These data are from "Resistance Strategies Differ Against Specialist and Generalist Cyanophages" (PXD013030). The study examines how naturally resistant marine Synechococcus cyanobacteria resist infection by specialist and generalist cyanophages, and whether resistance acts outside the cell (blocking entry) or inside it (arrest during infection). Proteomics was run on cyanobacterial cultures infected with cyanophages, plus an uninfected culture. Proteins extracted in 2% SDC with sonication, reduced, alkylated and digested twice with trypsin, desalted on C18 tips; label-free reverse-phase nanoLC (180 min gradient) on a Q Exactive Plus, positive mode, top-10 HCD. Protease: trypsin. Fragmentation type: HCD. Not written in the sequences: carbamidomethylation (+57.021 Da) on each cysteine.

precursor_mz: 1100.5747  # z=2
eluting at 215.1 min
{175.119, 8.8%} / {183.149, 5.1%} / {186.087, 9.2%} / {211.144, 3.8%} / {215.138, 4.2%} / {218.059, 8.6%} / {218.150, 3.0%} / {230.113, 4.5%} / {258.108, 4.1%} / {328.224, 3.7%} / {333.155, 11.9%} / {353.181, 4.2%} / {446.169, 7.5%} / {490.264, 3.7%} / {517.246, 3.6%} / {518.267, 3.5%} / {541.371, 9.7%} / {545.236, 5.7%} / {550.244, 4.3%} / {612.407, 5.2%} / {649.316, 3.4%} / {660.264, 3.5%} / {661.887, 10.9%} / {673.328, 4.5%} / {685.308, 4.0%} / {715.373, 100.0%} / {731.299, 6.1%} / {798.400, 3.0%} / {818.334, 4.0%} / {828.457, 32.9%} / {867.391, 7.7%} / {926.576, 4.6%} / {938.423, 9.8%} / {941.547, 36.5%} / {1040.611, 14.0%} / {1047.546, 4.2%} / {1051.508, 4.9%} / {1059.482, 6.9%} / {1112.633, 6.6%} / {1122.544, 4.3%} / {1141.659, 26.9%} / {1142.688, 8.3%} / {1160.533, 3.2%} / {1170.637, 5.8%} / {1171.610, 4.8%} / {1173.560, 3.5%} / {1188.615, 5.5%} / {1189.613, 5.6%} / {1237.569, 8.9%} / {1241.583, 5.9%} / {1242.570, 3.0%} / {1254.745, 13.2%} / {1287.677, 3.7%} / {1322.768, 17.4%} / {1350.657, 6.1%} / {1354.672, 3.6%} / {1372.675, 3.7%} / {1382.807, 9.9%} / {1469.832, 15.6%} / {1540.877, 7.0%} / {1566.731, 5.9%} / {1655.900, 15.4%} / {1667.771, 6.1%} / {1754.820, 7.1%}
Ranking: {"GCLDVDASQLTVLLPQSLDR": "90%"}
Modifications: only the fixed ones; Elemental formula: C93H158N26O33S; Monoisotopic mass: 2199.1205 Da; Precursor mass error: +6.5 ppm; Cleavages seen: 14 of 19
Peaks accounted for: 175.12 y1, 183.15 int(LP-CO), 211.14 int(LP), 215.14 int(LT), 218.06 b2, 446.17 b4, 490.26 y4, 517.25 a5, 545.24 b5, 660.26 b6, 715.37 y6, 731.30 b7, 818.33 b8, 828.46 y7, 941.55 y8, 1040.61 y9, 1059.48 b10, 1141.66 y10, 1160.53 b11, 1241.58 b12-H2O, 1242.57 b12-NH3, 1254.75 y11, 1354.67 b13-H2O, 1372.68 b13, 1382.81 y12, 1469.83 y13, 1540.88 y14, 1655.90 y15
Probably mixed in: GQFISTSEIDALAAM(ox)VSDSNK (2+), giving 186.09 b2, 333.16 b3, 550.24 y5, 649.32 y6, 867.39 y8, 938.42 y9, 1051.51 y10, 1122.54 y11, 1237.57 y12, 1350.66 y13, 1566.73 y15, 1667.77 y16, 1754.82 y17